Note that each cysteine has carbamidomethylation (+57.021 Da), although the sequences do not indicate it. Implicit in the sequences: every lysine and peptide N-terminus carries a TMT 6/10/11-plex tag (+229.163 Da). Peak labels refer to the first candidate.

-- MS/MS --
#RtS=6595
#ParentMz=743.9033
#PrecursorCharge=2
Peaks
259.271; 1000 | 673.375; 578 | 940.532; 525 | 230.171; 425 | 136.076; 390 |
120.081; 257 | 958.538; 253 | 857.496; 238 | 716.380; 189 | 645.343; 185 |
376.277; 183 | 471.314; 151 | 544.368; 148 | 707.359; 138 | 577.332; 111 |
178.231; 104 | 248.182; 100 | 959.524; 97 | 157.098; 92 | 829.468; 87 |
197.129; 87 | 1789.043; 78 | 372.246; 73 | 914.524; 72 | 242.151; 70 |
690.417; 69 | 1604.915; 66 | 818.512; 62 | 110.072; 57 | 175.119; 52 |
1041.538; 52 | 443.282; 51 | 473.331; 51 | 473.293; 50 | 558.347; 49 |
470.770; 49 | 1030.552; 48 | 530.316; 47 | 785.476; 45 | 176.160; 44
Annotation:
b2 372.25
b3 471.31
b4 558.35
b5 673.38
b7 857.50
b8 958.54
b8-H2O 940.53
Imm-F 120.08
Imm-Y 136.08
intact tag 230.17
Top hit: AAVSDALTYLFS
Probability correct: 99%
Other candidates: n/a
Chemical formula: C66[13C]4H108N13[15N]O21 | Matched intensity: 46% | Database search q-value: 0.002 | From protein: Coproporphyrinogen III oxidase (cgoX, P32397) | Protein positions: 459-470 | Species: Bacillus subtilis | Observed mass: 1485.792 Da | Order not fixed by the main ion series: A1-A2, A6-L7, Y9-S12

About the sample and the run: The sample was obtained from Bacillus subtilis PY79. Proteins were subjected to digestion with trypsin. MS used: Orbitrap Fusion.